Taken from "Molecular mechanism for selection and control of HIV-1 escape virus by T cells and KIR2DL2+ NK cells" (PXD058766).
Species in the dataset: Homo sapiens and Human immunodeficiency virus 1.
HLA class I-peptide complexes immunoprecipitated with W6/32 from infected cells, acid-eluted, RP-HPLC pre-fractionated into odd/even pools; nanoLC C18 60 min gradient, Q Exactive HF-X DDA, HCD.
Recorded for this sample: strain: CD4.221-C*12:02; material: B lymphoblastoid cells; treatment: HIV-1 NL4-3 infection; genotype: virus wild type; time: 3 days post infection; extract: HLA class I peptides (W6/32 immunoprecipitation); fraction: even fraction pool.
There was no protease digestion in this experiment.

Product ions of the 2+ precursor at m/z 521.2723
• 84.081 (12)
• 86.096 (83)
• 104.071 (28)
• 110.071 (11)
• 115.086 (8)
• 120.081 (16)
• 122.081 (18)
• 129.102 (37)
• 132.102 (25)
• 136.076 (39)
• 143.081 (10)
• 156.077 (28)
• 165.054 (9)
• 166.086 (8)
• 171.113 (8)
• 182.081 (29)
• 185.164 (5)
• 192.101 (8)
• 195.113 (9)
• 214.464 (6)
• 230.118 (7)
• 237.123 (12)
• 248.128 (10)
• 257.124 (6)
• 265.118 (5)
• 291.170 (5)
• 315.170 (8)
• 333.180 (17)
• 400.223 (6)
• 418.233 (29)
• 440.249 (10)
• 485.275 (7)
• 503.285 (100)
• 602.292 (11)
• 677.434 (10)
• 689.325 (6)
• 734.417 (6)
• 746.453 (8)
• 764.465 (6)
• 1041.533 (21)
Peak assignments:
- y1 +H, 156.077
- y2 +T, 257.124
- y5 +PFT, 602.292
- y6 +S, 689.325
- b4, 440.249
- parent, 1041.533
- immonium K-NH3, 84.081
- immonium L/I, 86.096
- immonium H, 110.071
- immonium F, 120.081
Assignment: (pyro)-QIKSPFTTH [very high, 98%]
PTMs: cyclisation to pyroglutamate on the N-terminus | Molecular formula: C48H72N12O14 | Calculated mass: 1040.5291 Da | Intensity explained: 30% | Backbone bonds with an ion: 4 of 8 | Protein's organism: Homo sapiens | Measured neutral mass: 1040.530 Da | Stretches of unproven order: Q1-K3, P5-T7